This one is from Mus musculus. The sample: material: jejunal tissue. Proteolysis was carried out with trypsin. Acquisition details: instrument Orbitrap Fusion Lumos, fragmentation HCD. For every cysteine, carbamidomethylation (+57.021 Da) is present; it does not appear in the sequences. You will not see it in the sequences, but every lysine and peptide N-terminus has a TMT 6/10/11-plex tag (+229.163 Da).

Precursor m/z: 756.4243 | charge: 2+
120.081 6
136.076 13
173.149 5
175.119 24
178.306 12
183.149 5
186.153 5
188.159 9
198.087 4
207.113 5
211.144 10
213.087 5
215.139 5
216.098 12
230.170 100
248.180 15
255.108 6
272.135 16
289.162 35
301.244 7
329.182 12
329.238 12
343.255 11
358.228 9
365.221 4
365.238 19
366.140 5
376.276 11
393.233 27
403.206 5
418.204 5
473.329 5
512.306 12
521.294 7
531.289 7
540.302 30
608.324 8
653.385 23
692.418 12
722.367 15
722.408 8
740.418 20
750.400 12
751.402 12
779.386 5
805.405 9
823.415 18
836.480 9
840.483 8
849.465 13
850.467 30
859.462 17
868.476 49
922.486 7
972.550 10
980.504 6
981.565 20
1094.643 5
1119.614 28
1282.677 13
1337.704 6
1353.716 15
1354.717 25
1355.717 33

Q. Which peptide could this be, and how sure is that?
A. YFLSQIIENR
Conf.: 0.99

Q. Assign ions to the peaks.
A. y1 at 175.119, y2 at 289.162, y3 at 418.204, y4 at 531.289, y7 at 859.462, y8 at 972.550, y9 at 1119.614, b1 at 393.233, b2 at 540.302, b3 at 653.385, b4 at 740.418, b5 at 868.476, b6 at 981.565, b7 at 1094.643, y2-NH3 at 272.135, b4-H2O at 722.408, b5-H2O at 850.467, a1 at 365.238, a2 at 512.306, a5 at 840.483, internal-SQ-H2O at 198.087, internal-SQ at 216.098, internal-LSQ at 329.182, imm(F) at 120.081, imm(Y) at 136.076, whole tag at 230.170